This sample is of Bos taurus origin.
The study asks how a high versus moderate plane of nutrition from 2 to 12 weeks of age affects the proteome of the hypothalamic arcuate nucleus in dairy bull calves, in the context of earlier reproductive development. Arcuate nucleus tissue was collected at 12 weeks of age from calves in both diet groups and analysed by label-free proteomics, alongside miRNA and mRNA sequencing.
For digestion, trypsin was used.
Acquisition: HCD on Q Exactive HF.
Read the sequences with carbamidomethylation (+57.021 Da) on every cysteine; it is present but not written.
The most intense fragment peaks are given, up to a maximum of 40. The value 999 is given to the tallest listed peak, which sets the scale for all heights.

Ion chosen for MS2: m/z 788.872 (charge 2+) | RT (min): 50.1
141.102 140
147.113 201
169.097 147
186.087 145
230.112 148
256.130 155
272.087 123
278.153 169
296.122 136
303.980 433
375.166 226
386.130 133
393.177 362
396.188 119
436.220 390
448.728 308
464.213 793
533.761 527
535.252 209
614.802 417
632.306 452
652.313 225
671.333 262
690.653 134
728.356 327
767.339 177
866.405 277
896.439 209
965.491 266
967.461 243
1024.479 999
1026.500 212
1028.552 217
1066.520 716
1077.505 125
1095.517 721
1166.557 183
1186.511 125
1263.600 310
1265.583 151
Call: EPSPAAGTVDTCIMK
Confidence: confident
Elemental formula: C65H109N17O24S2
Matched intensity: 56%
Backbone bonds with an ion: 11 of 14
Source protein: G-protein coupled receptor 37-like 1 (GPR37L1, Q17QD8)
Location: 275-289
Species: Bos taurus
Measured neutral mass: 1575.729 Da
Ion assignments: 141.102 (internal-PA-CO), 147.113 (y1), 169.097 (internal-PA), 230.112 (internal-AGT), 256.130 (internal-SPA), 278.153 (y2), 296.122 (b3-H2O), 375.166 (internal-TCI), 393.177 (b4-H2O), 464.213 (b5-H2O), 535.252 (b6-H2O), 632.306 (y12 2+), 652.313 (y5), 767.339 (y6), 866.405 (y7), 967.461 (y8), 1024.479 (y9), 1077.505 (y10-H2O), 1095.517 (y10), 1166.557 (y11), 1186.511 (b12), 1263.600 (y12)